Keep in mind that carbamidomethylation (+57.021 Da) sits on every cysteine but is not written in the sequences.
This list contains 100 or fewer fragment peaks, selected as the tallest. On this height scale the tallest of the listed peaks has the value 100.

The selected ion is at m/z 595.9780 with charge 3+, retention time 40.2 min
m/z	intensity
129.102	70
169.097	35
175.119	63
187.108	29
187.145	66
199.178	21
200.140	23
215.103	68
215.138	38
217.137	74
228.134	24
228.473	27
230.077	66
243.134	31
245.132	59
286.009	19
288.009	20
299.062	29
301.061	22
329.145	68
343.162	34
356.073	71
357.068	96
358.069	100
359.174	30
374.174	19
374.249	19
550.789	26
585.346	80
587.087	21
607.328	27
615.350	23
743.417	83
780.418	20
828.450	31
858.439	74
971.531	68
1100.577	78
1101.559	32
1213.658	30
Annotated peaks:
- y1, 175.119
- y3, 374.249
- y5, 585.346
- y7, 743.417
- y8, 858.439
- y9, 971.531
- y10, 1100.577
- y10++, 550.789
- y11, 1213.658
- y11++, 607.328
- b2, 215.103
- b3, 329.145
- a2, 187.108
- int DNL, 343.162
- int NLM, 359.174
- int MIE, 374.174
Possible sequences:
1. VDNLMIELDGTPNKAR, probability 99%
Chemical formula: C75H128N22O26S; Theoretical neutral mass: 1784.9091 Da; Mass error: +1.7 ppm; Intensity explained: 44%; Cleavages seen: 10 of 15; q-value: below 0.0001; Source protein: Enolase (eno, B8GW68); Protein positions: 90-105; Organism: Caulobacter vibrioides; Order taken from the database: V1-D2, L4-M5, G10-T11, P12-N13, K14-A15

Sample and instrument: Taxon: Caulobacter vibrioides. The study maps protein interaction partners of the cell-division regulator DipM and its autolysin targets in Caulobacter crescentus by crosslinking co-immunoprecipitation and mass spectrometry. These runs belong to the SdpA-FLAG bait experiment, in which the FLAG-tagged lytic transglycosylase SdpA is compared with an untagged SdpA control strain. Conditions of this sample: strain: NA1000 derivative; material: cells; extract: anti-FLAG co-immunoprecipitation after formaldehyde crosslinking. Enzyme used for proteolysis: trypsin. Run on Q Exactive Plus, fragmented with HCD.